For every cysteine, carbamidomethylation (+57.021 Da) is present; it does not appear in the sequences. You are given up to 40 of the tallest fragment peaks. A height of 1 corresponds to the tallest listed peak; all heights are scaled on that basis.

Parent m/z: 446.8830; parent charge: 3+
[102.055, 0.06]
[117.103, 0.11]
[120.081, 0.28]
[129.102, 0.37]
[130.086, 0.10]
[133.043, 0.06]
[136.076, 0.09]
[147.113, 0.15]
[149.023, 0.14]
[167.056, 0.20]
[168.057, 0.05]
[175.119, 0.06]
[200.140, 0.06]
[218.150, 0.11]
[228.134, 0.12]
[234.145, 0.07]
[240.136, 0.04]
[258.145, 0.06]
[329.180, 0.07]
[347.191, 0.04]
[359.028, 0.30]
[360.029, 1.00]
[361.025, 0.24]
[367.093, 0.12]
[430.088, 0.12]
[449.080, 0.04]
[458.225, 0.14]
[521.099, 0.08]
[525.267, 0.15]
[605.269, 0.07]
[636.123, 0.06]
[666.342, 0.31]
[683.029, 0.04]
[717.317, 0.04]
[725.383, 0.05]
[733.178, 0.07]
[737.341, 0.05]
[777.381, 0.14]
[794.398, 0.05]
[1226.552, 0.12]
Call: IKEACDFQEAK
Certainty: 99%
Runners-up: none close
Monoisotopic mass: 1337.6286 Da | Mass error: -1.0 ppm | Bond coverage: 5 of 10 | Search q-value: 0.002 | Precursor neutral mass: 1337.627 Da | Residues whose order the peaks leave open: I1-C5, F7-Q8
Fragment ions:
y_1: 147.113
y_2: 218.150
y_3: 347.191
y_6: 737.341
b_6: 717.317
y_1-18: 129.102
y_1-17: 130.086
y_2-18: 200.140
y_3-18: 329.180
y_4-17: 458.225
imm(E): 102.055
imm(F): 120.081
imm(C(cam)): 133.043

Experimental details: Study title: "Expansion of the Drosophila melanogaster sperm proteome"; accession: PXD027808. Species: Drosophila melanogaster. Conditions of this sample: strain: w1118; material: sperm from seminal vesicles; time: 7 days old; medium: cornmeal medium. Enzymatic digestion was performed using trypsin. The instrument in this experiment was Q Exactive.